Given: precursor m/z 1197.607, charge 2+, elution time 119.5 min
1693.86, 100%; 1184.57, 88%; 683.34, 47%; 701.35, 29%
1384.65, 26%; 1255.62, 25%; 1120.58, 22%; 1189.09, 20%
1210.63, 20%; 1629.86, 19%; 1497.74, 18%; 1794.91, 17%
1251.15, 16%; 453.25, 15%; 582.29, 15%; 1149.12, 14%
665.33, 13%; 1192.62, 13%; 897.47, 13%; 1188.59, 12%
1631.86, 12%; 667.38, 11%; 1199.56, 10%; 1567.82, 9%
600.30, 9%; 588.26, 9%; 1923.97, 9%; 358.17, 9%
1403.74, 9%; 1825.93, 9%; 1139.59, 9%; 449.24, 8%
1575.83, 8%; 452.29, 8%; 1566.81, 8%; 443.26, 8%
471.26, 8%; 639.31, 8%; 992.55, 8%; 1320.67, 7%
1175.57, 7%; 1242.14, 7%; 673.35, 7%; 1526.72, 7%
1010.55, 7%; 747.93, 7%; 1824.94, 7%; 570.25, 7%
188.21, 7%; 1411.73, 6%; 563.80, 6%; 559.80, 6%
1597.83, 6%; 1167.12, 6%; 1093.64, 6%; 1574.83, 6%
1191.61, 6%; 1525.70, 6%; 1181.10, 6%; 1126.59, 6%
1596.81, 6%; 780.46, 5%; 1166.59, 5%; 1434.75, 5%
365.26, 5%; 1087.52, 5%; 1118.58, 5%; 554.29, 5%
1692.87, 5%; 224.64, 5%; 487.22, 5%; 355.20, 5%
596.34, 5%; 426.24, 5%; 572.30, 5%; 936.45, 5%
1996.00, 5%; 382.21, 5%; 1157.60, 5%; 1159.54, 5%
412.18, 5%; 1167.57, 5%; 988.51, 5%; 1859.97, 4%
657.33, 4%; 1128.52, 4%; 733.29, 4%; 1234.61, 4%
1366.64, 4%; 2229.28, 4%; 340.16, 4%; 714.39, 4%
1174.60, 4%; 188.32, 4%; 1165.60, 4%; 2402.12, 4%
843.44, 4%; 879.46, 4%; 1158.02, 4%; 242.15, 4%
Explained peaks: 365.26 is y3 | 452.29 is y4 | 714.39 is y6 | 843.44 is y7 | 1087.52 is y9 | 1184.57 is y10 | 1255.62 is y11 | 1384.65 is y12 | 1497.74 is y13 | 1596.81 is y14 | 1693.86 is y15 | 1794.91 is y16 | 471.26 is b6 | 600.30 is b7 | 701.35 is b8 | 897.47 is b10 | 1010.55 is b11 | 1139.59 is b12 | 1210.63 is b13 | 1120.58 is y10-CH4SO | 1191.61 is y11-CH4SO | 1366.64 is y12-H2O | 1629.86 is y15-CH4SO | 382.21 is b5-H2O | 453.25 is b6-H2O | 582.29 is b7-H2O | 683.34 is b8-H2O | 879.46 is b10-H2O | 992.55 is b11-H2O | 1192.62 is b13-H2O | 443.26 is a6 | 572.30 is a7 | 673.35 is a8 | 1165.60 is precursor-CH4SO^2 | 1188.59 is precursor-H2O^2 | 1189.09 is precursor-NH3^2 | 733.29 is int. PPM(ox)EFD | 1597.83 is y14 M+1
Best match: IGTGAAETPVIEAPPM(ox)EFDSPLK(+8)
P(correct): 0.99
Elemental formula: C100[13C]6H168N22[15N]2O36S; Backbone bonds with an ion: 13 of 22; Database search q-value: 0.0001; Source protein: Negative elongation factor B (NELF-B, Q9Y113); Taxon: Drosophila melanogaster

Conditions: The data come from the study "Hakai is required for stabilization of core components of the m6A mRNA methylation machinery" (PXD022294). The material is from Drosophila melanogaster. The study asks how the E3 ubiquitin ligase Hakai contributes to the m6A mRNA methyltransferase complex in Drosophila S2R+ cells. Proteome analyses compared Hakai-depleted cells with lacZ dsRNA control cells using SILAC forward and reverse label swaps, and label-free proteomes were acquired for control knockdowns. The sample: strain: S2R+; material: cells; silac mix: Hakai knockdown (heavy) vs lacZ control knockdown (light), forward. Proteolysis was carried out with trypsin. How were the spectra acquired? On Q Exactive Plus, using HCD.